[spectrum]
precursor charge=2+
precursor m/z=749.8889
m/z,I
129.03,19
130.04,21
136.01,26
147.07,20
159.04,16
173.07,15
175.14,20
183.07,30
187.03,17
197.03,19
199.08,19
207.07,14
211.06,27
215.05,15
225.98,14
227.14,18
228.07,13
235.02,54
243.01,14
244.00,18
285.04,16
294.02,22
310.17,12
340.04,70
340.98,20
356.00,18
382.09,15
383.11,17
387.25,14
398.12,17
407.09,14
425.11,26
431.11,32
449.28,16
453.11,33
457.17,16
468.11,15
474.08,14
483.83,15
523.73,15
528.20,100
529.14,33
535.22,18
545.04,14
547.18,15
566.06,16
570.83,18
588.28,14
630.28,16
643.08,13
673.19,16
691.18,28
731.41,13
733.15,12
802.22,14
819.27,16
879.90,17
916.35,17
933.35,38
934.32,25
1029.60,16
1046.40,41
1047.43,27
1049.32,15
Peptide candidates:
* (-nh3)-QVEILNQYPHFK (confidence 0.99)
Modifications: ammonia loss on the N-terminus | Monoisotopic mass: 1497.7616 Da | Precursor error: +1.1 ppm | Protein: Epoxide hydrolase 1 (Ephx1, Q9D379) | Location: 106-117 | Organism: Mus musculus | Neutral mass: 1497.763 Da | Residues the ladder does not order: Q1-V2
Fragment annotation:
129.03  y1-H2O
136.01  imm. Y
147.07  y1
183.07  a2
211.06  b2
294.02  y2
340.04  b3
425.11  a4
431.11  y3
453.11  b4
523.73  y8 2+
528.20  y4
529.14  y4 iso1
566.06  b5
673.19  y5-H2O
691.18  y5
819.27  y6
916.35  y7-NH3
933.35  y7
934.32  y7 iso1
1046.40  y8
1047.43  y8 iso1

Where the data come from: The sample under study is from Mus musculus. Acquisition instrument: Orbitrap Fusion Lumos. MS2 resolution: low (0.5 m/z tolerance).